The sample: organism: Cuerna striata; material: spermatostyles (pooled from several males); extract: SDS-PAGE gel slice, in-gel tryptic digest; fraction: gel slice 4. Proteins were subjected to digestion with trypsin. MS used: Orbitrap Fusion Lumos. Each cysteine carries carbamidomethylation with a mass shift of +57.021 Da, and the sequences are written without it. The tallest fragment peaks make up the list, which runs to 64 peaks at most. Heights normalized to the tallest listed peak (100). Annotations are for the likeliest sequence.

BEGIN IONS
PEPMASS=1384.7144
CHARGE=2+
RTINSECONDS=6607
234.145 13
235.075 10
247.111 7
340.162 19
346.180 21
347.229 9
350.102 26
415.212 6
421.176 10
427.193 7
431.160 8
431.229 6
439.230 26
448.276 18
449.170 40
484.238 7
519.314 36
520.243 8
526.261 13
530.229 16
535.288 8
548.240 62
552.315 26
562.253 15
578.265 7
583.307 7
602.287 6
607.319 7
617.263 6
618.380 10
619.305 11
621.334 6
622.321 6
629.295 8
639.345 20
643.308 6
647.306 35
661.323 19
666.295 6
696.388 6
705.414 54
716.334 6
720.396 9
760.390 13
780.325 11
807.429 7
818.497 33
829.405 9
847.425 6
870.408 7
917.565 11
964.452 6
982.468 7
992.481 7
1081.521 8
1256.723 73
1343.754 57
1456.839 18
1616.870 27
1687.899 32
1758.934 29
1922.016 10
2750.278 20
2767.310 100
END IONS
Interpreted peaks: y2+ 234.145; y3+ 347.229; y4+ 448.276; y5+ 519.314; y6+ 618.380; y7+ 705.414; y8+ 818.497; y9+ 917.565; y12+ 1256.723; y13+ 1343.754; y14+ 1456.839; y15+ 1616.870; y16+ 1687.899; y17+ 1758.934; y18+ 1922.016; b3+ 346.180; b5+ 548.240; b6+ 647.306; b7+ 760.390; b8+ 847.425; b10+ 1081.521; b5-CH4SO+ 484.238; b5-H2O+ 530.229; b6-CH4SO+ 583.307; b6-H2O+ 629.295; b7-CH4SO+ 696.388; b8-H2O+ 829.405; b9-H2O+ 992.481; a5+ 520.243; internal M(+15.99)S 235.075; internal VM(+15.99) 247.111; internal PNQ 340.162; internal M(+15.99)SD 350.102; internal SPNQ 427.193; internal PNQV 439.230; internal VM(+15.99)SD 449.170; internal PNQVI 552.315; internal PNQVIS 639.345
Candidate peptides:
1) VVM(+15.99)SDVLSYAACLSPNQVISVATLSK, 0.99
Modified residues: oxidation on M3
Calculated monoisotopic mass: 2767.4136 Da
Matched intensity: 72%
Bond coverage: 19 of 25
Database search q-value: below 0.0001
Protein: Cytosol aminopeptidase domain-containing protein (g.27273, A0A1B6GLC1)
Protein positions: 281-306